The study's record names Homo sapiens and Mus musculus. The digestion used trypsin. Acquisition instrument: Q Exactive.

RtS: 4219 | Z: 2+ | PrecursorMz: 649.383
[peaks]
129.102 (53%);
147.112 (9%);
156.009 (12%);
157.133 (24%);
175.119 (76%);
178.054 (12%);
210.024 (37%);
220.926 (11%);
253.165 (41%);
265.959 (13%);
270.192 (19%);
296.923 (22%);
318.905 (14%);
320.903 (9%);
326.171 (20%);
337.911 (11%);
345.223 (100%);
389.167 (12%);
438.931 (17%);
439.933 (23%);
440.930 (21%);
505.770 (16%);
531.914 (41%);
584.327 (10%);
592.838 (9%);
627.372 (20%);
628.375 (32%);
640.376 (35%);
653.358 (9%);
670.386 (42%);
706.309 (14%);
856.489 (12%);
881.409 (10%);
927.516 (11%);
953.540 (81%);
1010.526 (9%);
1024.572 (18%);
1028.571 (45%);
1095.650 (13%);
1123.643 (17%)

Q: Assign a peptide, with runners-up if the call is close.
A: LRTASVPLDAVR [99%]

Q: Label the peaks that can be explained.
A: 175.119 -> y1 | 345.223 -> y3 | 670.386 -> y6 | 856.489 -> y8 | 927.516 -> y9 | 1028.571 -> y10 | 592.838 -> y11++ | 270.192 -> b2 | 628.375 -> b6 | 953.540 -> b9 | 1024.572 -> b10 | 1123.643 -> b11 | 653.358 -> y6-NH3 | 584.327 -> y11-NH3++ | 253.165 -> b2-NH3 | 1095.650 -> a11 | 640.376 -> precursor-H2O++ | 326.171 -> PLD internal

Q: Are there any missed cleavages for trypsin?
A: 1 skipped, after R2.